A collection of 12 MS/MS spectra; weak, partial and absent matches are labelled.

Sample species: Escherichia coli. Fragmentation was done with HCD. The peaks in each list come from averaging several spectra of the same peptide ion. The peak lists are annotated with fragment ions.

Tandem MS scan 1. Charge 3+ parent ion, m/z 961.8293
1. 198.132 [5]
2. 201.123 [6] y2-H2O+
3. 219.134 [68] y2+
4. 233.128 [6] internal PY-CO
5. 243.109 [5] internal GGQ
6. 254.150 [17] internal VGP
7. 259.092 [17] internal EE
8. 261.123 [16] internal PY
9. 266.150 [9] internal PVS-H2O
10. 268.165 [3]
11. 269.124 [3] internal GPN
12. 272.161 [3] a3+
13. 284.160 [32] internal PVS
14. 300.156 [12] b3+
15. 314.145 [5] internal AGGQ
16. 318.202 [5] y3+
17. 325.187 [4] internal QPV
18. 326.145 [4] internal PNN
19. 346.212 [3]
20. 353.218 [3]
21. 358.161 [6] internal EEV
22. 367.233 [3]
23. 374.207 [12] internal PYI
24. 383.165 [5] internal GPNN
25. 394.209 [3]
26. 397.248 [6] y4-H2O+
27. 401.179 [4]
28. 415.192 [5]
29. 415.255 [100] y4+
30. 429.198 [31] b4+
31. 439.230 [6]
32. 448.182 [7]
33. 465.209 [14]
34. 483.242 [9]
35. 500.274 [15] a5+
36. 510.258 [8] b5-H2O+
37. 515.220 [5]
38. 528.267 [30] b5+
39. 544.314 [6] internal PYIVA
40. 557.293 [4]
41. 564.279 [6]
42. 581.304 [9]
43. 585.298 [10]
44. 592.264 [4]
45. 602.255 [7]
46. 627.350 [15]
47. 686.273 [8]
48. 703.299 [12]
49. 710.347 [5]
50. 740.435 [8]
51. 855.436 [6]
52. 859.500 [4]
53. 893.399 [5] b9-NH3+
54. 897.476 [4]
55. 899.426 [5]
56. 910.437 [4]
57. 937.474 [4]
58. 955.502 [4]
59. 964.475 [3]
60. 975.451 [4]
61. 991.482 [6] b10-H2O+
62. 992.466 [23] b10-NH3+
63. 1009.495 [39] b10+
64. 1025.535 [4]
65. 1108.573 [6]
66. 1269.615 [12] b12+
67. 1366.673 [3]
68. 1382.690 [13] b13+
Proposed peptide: GIEEVGPNNVPYIVATITSNSAGGQPVSL (fairly high, 90%)
Calculated mass: 2882.4662 Da

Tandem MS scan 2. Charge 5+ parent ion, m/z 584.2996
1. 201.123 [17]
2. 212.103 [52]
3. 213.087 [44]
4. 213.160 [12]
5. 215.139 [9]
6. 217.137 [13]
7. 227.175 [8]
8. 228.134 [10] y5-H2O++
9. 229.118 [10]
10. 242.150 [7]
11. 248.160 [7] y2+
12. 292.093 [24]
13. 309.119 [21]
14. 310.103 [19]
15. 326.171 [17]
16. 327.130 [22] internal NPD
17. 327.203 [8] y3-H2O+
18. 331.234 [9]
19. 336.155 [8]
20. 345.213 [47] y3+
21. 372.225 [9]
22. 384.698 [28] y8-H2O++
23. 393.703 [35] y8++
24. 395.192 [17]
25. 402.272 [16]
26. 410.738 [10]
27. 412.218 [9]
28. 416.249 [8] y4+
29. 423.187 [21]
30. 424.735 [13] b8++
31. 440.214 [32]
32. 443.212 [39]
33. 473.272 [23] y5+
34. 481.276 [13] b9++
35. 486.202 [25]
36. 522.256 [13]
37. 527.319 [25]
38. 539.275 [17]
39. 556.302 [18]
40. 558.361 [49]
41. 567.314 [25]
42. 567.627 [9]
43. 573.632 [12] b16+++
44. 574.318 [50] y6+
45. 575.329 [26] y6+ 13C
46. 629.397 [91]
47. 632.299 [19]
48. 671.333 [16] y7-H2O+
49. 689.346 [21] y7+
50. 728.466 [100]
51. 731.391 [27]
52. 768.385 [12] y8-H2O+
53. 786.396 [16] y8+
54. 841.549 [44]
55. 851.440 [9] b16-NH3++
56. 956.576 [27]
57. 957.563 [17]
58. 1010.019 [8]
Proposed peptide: GHSEKPVLLSVEGHFTLEGNPDTGAPTK (fairly high, 90%)
Calculated mass: 2916.4618 Da

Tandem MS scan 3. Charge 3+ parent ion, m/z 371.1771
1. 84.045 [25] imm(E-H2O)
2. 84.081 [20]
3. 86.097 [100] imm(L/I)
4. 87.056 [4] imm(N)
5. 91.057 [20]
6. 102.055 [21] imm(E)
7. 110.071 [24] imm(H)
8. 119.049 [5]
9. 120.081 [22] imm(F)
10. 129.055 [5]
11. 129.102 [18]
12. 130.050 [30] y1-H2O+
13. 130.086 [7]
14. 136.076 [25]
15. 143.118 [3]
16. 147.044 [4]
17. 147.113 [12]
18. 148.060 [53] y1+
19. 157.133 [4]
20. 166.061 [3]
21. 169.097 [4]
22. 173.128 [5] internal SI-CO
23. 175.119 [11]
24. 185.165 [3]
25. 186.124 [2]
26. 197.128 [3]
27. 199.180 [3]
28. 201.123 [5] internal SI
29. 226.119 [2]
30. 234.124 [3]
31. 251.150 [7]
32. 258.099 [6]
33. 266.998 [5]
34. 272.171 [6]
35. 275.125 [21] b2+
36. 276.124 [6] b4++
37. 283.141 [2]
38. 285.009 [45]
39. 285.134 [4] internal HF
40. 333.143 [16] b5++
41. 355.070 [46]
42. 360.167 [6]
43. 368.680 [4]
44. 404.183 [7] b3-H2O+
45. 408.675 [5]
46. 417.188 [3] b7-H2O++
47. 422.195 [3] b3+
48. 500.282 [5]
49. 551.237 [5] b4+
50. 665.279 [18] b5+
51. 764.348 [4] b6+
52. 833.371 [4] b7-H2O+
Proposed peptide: HHFENVSIE (high, 99%)
Calculated mass: 1110.5094 Da

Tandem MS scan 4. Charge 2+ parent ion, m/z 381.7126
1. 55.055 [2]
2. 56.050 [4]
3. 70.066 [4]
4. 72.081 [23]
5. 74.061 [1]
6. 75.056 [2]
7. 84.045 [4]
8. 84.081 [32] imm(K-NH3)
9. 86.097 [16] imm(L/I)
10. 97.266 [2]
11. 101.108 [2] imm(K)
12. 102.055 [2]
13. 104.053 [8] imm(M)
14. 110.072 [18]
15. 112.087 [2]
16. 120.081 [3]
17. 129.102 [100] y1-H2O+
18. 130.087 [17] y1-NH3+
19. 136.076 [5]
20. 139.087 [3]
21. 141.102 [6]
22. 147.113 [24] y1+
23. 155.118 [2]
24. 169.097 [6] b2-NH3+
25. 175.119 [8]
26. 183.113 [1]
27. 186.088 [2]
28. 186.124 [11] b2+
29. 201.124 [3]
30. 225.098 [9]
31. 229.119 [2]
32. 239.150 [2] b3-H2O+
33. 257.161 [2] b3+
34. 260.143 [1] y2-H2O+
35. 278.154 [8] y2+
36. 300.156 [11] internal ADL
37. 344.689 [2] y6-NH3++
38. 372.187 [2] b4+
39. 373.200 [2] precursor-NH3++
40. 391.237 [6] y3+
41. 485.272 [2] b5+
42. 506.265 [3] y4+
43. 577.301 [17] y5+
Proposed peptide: GKADLMK (high, 99%)
Calculated mass: 761.4106 Da

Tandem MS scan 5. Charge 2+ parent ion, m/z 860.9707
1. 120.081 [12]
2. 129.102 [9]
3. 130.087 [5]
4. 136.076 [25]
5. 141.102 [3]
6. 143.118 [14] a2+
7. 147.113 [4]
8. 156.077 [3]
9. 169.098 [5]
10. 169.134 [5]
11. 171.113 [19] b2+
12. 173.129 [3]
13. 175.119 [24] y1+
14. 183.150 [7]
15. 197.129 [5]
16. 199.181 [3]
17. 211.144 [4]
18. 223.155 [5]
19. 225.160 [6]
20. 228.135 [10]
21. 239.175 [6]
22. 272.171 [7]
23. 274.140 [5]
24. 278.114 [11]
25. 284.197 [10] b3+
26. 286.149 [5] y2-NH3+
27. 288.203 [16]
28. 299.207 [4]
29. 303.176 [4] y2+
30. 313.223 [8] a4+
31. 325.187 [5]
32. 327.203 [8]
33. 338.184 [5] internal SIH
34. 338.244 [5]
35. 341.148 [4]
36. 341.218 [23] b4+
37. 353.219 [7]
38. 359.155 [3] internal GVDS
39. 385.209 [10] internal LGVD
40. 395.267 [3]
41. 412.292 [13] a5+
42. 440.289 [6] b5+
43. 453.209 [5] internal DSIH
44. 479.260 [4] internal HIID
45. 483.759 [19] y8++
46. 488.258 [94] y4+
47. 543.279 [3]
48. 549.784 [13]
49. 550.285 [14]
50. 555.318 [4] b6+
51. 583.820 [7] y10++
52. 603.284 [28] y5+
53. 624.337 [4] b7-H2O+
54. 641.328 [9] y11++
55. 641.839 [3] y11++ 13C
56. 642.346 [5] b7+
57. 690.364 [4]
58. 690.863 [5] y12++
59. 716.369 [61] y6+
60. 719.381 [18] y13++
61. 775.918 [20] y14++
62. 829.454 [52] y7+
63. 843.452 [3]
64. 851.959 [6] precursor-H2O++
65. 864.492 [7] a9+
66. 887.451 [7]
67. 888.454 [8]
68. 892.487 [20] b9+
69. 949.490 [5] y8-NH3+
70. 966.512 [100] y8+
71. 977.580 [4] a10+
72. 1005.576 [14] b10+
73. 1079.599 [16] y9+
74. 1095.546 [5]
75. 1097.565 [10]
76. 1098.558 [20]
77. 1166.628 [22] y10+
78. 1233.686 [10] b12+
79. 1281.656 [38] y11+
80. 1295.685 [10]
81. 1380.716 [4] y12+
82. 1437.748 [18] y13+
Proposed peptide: GLLGVDSIHIIDGQQR (high, 99%)
Calculated mass: 1719.9268 Da

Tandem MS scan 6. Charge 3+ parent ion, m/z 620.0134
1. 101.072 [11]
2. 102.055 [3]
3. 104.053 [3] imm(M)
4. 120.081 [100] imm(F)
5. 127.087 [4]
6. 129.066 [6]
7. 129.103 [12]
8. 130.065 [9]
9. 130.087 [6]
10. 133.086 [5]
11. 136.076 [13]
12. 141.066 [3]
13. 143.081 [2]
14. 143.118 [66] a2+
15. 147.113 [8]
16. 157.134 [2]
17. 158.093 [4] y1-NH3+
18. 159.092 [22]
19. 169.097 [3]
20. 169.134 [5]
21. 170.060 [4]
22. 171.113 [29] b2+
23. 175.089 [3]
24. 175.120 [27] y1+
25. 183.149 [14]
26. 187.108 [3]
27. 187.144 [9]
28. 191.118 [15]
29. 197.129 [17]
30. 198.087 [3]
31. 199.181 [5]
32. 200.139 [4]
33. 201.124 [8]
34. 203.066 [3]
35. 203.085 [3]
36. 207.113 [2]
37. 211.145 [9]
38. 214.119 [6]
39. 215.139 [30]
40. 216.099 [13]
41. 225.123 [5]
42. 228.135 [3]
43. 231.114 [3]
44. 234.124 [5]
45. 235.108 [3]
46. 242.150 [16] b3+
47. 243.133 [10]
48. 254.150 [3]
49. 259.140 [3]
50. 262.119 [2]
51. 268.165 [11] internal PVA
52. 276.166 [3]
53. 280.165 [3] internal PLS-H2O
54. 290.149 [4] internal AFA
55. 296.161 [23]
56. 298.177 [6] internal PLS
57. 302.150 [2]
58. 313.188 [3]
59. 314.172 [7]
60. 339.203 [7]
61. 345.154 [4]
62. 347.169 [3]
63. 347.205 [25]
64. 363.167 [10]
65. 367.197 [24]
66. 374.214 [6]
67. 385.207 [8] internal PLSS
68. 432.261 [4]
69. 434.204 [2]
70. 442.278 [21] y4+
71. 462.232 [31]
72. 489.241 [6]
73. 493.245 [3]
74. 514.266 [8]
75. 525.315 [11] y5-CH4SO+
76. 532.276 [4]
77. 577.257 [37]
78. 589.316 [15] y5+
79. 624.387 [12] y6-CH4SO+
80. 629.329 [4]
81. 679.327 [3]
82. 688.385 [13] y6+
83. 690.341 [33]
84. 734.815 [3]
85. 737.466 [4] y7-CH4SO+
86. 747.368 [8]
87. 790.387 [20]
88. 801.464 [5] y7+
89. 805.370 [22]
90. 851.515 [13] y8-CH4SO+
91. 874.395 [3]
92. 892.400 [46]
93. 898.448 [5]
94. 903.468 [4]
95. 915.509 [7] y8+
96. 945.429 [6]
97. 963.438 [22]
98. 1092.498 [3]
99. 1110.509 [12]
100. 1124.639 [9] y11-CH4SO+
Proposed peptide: GIAFAPLSSVNLVM[+15.9949]PVAR (fairly high, 90%)
Calculated mass: 1857.0182 Da

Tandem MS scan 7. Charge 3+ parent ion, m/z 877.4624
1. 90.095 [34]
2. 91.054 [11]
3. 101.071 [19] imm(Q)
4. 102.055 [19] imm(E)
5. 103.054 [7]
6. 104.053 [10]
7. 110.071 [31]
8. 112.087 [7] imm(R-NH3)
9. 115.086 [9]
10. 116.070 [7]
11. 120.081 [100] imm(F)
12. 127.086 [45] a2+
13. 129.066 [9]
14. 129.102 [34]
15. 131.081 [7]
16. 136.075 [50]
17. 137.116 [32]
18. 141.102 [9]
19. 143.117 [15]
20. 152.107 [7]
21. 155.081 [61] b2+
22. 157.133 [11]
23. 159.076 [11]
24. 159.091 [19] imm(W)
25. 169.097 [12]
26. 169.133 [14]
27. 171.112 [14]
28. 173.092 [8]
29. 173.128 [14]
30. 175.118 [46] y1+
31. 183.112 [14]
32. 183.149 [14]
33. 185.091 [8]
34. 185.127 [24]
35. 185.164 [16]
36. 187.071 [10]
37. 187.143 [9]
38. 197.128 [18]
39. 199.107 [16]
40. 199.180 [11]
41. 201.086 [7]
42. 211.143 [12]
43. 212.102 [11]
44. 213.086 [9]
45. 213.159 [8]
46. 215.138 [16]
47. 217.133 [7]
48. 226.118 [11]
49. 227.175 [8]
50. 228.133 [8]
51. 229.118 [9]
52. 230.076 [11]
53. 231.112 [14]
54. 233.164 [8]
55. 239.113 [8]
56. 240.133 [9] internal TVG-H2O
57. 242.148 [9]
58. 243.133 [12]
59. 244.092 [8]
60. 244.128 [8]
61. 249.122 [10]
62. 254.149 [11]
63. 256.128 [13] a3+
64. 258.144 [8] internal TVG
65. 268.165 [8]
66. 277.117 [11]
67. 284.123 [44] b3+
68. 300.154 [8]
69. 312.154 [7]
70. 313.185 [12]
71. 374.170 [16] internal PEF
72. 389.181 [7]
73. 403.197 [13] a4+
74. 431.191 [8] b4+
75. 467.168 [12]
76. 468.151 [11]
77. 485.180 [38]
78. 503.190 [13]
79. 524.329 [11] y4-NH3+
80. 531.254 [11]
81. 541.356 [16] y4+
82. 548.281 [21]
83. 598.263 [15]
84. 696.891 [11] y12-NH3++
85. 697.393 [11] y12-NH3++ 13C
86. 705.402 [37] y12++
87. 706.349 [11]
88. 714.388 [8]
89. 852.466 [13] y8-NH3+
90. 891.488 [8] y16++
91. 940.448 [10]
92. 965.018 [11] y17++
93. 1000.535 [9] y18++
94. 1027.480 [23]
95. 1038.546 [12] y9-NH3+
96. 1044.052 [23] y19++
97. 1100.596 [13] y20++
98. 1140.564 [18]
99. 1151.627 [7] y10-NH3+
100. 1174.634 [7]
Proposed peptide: GPEFLSAFTVGDQLLWGAAEPLRR (fairly high, 90%)
Calculated mass: 2629.3653 Da

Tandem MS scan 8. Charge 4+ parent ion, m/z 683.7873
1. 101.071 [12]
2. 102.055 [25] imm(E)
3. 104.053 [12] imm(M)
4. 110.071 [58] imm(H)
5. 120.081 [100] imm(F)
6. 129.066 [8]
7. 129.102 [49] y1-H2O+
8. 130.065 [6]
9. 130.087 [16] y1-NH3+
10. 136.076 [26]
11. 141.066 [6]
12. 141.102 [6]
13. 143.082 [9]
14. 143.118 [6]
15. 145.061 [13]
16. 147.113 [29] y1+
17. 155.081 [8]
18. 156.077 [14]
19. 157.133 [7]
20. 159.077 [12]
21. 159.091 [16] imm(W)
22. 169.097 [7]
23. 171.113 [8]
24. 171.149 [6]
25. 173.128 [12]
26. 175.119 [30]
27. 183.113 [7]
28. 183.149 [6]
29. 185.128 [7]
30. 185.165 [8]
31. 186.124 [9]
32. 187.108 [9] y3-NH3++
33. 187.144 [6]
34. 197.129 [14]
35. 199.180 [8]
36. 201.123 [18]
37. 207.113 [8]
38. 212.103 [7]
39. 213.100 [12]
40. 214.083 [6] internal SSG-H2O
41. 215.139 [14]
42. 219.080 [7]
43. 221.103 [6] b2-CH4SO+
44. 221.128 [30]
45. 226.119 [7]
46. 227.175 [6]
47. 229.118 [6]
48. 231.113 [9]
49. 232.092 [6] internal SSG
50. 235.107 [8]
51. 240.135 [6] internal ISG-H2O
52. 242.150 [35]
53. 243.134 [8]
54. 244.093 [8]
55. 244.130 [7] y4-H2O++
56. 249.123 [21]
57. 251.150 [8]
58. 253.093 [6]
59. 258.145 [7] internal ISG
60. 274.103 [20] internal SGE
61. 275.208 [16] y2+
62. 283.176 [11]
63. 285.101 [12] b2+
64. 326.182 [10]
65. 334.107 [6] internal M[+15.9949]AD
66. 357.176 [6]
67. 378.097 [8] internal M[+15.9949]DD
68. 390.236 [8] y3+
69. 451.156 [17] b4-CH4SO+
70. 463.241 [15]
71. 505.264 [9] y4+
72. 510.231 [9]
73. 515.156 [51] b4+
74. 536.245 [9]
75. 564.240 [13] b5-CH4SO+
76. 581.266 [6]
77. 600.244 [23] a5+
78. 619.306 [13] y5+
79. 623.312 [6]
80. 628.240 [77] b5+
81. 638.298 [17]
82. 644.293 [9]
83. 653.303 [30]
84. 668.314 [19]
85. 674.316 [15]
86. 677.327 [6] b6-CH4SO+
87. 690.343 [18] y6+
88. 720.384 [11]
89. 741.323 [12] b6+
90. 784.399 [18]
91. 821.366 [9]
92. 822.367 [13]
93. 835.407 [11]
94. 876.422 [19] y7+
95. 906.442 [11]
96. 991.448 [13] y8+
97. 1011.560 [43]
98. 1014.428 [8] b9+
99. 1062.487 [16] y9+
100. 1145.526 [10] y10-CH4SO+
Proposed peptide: HM[+15.9949]DDIISGEFSSGMM[+15.9949]ADWANDDKK (low, 55%); else HM[+15.9949]DDIISGEFSSGM[+15.9949]MADWANDDKK (low, 45%)
These differ only in where the modification sits.

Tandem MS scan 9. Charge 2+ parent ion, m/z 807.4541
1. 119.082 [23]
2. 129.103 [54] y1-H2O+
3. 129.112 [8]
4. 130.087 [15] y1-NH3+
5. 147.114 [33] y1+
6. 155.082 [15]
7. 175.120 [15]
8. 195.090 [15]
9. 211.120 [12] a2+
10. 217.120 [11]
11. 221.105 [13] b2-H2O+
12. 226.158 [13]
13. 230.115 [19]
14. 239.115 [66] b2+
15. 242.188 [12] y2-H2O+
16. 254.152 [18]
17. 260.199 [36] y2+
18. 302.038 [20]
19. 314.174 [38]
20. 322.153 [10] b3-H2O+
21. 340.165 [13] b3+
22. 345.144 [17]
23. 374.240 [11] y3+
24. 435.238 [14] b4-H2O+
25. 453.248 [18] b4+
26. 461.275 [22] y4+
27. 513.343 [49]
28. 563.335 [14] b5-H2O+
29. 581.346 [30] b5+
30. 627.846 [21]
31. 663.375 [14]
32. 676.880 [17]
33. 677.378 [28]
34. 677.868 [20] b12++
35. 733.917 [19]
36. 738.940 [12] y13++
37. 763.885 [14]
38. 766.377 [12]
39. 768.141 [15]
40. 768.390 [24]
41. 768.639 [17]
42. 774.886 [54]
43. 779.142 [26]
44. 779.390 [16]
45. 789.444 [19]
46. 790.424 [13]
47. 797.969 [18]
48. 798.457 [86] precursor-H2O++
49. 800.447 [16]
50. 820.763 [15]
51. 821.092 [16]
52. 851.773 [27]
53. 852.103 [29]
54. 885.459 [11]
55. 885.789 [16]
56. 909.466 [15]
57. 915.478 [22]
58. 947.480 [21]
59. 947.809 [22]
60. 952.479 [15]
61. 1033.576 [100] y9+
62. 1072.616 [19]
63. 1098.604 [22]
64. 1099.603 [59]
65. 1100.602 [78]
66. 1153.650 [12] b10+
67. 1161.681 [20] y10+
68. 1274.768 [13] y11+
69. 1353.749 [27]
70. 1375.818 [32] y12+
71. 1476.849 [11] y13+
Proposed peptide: HTTLKPVNYVSNIK (high, 99%)
Calculated mass: 1612.8937 Da

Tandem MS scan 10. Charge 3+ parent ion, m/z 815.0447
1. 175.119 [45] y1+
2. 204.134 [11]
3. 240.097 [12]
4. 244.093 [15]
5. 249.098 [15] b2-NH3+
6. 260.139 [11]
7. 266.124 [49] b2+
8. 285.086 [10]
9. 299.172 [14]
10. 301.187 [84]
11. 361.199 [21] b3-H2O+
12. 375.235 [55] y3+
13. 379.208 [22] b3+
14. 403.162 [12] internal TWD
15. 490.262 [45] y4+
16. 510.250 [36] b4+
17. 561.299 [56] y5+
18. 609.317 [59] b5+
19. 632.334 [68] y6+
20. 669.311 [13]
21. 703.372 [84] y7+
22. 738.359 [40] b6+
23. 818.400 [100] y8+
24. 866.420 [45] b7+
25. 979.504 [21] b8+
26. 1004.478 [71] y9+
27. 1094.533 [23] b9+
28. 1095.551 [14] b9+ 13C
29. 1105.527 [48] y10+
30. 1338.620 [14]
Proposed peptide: HQLMVEQLDN[+0.9840]ETWDAAADTVR (high, 99%)
Calculated mass: 2442.1122 Da

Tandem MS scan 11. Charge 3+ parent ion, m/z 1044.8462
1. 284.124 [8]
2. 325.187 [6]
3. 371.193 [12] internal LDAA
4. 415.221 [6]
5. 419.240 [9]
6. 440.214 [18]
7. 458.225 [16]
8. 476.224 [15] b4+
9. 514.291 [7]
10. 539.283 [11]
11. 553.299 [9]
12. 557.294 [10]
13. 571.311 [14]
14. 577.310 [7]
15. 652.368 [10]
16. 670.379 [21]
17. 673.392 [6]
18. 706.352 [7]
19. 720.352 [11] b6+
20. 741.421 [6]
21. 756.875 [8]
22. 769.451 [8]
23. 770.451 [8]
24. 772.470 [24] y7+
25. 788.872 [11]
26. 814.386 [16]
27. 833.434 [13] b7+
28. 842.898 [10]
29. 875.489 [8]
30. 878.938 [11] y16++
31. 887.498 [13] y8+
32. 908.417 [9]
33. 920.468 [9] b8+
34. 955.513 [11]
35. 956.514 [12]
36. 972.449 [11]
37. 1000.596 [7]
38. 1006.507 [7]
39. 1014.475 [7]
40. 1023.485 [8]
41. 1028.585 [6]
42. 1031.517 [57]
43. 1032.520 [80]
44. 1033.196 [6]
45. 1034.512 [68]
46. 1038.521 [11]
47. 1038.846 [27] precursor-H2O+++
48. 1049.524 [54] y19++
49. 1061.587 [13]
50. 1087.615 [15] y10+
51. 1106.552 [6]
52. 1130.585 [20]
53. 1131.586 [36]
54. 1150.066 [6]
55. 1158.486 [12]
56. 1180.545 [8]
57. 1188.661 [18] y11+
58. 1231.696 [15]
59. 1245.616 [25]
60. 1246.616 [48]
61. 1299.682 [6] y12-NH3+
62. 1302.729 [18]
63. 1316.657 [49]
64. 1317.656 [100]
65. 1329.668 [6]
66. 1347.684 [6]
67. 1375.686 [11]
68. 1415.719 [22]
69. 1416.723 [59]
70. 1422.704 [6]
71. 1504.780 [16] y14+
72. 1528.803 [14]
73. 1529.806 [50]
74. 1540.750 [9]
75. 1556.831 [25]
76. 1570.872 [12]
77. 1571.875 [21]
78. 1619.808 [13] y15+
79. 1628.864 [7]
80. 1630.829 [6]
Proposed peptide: GRFDMIISN[+0.9840]PPFHDGMQTSLDAAQTLIR (low, 55%); else GRFDMIISNPPFHDGMQ[+0.9840]TSLDAAQTLIR (very low, 30%)
These differ only in where the modification sits.

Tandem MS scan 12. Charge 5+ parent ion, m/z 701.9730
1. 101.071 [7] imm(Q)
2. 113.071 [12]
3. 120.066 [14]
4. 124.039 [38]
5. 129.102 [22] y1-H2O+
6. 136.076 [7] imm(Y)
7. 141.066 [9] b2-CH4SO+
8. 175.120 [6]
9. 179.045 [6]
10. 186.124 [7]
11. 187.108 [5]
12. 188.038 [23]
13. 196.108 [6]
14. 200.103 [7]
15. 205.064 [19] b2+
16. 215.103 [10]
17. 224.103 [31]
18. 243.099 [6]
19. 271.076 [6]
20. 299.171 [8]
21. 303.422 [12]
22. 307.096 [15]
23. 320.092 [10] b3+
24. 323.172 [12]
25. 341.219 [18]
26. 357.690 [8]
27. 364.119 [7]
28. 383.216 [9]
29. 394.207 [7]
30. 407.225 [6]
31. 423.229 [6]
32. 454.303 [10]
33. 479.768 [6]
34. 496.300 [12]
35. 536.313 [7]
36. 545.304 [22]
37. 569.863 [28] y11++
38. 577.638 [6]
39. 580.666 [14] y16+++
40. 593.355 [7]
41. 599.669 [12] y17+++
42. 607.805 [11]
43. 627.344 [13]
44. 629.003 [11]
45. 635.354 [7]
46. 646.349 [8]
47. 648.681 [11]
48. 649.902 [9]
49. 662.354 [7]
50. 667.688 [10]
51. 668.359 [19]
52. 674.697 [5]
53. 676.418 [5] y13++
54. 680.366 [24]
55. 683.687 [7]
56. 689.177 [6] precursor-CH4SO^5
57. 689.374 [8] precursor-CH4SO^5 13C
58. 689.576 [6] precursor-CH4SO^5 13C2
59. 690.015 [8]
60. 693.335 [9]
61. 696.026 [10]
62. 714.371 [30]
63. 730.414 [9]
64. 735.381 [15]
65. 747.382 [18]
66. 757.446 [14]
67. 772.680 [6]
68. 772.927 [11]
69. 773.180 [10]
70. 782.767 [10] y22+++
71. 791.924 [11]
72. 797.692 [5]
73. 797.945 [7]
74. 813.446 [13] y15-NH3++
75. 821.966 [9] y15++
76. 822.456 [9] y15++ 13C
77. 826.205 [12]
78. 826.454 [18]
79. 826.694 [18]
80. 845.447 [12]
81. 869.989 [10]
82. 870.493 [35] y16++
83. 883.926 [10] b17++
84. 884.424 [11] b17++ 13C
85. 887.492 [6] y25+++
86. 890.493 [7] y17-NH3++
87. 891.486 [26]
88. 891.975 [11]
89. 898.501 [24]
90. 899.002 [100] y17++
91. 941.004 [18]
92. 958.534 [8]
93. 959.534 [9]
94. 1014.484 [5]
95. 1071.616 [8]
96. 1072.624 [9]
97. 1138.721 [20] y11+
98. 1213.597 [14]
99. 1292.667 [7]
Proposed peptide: GM[+15.9949]DVADKISQVPTHDVGPYQNVPSKPVVILSAK (fairly high, 90%)
Calculated mass: 3504.8287 Da